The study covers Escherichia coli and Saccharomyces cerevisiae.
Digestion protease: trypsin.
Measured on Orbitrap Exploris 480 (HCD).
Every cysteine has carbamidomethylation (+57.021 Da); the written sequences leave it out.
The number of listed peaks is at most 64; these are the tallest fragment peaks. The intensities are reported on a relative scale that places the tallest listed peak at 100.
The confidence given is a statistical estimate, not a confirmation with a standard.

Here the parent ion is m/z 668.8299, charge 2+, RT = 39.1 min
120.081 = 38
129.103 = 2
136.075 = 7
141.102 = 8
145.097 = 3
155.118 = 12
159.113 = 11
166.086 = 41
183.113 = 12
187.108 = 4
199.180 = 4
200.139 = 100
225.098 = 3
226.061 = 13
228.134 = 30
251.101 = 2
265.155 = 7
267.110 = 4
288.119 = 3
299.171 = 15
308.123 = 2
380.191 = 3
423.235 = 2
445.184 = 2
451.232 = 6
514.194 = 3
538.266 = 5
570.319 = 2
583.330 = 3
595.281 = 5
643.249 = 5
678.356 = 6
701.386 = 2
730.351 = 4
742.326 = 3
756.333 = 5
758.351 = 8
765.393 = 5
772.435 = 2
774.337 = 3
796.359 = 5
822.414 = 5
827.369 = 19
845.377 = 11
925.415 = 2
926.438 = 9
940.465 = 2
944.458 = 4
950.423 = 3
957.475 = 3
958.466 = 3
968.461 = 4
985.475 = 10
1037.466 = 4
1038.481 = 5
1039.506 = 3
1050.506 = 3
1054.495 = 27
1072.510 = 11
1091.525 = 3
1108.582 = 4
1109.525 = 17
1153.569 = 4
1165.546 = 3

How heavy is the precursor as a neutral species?
1335.645 Da [(m/z − 1.00728) × 2].

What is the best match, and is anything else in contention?
- NIAIEHSGYSVF (0.99)

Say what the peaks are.
- 166.09: y1+
- 265.16: y2+
- 796.36: y7+
- 1038.48: y9+
- 1109.53: y10+
- 228.13: b2+
- 299.17: b3+
- 678.36: b6+
- 765.39: b7+
- 822.41: b8+
- 985.48: b9+
- 1072.51: b10+
- 1091.53: y10-H2O+
- 1054.50: b10-H2O+
- 1153.57: b11-H2O+
- 200.14: a2+
- 957.48: a9+
- 159.11: internal SV-CO
- 187.11: internal SV
- 225.10: internal HS
- 251.10: internal YS
- 267.11: internal EH
- 308.12: internal SGY
- 380.19: internal IEH
- 445.18: internal HSGY
- 451.23: internal AIEH
- 120.08: immonium F
- 136.08: immonium Y

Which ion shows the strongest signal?
The annotation at m/z 200.139 is a2+, which stands for the first 2 residues (NI), charge 1+, minus CO.

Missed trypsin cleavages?
No missed sites.

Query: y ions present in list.
y1, y2, y7, y9 and y10.

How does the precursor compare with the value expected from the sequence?
Theoretical m/z 668.8302; mass error -0.5 ppm.